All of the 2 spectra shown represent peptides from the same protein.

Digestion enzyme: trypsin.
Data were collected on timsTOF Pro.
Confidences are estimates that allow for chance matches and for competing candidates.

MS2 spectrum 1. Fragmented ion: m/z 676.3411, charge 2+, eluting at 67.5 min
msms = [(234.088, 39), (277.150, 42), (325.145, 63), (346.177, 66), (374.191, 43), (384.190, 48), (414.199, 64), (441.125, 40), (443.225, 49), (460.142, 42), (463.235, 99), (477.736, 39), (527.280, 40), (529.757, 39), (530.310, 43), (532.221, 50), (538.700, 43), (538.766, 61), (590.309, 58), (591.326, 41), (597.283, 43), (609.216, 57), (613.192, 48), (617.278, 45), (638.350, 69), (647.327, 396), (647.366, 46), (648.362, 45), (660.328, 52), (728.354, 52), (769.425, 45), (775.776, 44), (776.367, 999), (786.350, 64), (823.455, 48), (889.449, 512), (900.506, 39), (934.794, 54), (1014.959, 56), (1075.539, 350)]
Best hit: LYWLEGGQVMR (99%)
Explained peaks:
y_5	590.309
y_6	647.327
y_7	776.367
y_8	889.449
y_9	1075.539
b_2	277.150
b_3	463.235
y_9-NH3++	529.757

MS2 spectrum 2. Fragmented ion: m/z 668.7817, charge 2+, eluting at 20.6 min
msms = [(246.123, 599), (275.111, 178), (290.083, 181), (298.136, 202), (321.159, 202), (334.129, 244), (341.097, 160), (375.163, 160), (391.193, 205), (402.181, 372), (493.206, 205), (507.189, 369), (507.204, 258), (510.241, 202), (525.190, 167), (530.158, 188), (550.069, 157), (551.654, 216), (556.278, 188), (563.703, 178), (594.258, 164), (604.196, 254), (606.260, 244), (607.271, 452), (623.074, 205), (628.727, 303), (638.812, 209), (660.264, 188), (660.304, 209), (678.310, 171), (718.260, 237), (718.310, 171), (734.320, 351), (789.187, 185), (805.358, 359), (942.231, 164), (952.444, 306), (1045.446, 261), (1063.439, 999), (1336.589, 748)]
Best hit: C[+57.0215]IEEAQVC[+57.0215]DGR (99%)
Explained peaks:
y_4	507.189
y_5	606.260
y_6	734.320
y_7	805.358
y_9	1063.439
a_2	246.123
a_3	375.163
precursor-NH3++	660.264

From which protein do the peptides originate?
Low-density lipoprotein receptor-related protein 2 isoform X1 (si:dkey-88l16.3, A0A9R0A8Y0, Cyprinus carpio).